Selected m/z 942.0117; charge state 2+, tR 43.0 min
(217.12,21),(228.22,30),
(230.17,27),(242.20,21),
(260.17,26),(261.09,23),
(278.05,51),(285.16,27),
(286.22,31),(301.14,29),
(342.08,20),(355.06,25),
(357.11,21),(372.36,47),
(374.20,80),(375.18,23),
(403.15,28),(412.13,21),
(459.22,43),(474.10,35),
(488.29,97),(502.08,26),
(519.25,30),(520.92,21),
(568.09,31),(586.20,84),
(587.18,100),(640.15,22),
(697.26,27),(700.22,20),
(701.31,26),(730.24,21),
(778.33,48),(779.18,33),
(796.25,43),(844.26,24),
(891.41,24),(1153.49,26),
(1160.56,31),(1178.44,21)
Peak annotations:
ion	m/z
y2-H2O	260.17
y2	278.05
b3	285.16
b4-NH3	355.06
b4	372.36
y4	488.29
b6 or y6	730.24
b7	844.26
b10 or y10	1153.49
Call: NAVSK(+70.04)C(+57.02)NPVLLEPIMK (confidence 85%)
Modified residues: butyrylation on K5 and carbamidomethylation on C6
Calculated mass: 1882.0056 Da
Error: +1.7 ppm
Backbone bonds with an ion: 5 of 15
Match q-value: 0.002
Source protein: Elongation factor G (fusA, P80868)
Residues: 590-605
Taxon: Bacillus subtilis

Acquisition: The sample under study is from Bacillus subtilis subsp. subtilis NCIB 3610 = ATCC 6051 = DSM 10. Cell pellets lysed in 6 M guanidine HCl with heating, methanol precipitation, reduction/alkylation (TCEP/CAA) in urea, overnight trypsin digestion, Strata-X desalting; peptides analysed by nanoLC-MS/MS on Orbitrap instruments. Recorded for this sample: strain: NCIB 3610; material: pellicle biofilm cells; time: 28 h. Digested with trypsin. Frag. method: HCD. Fragment tolerance: 0.5 m/z.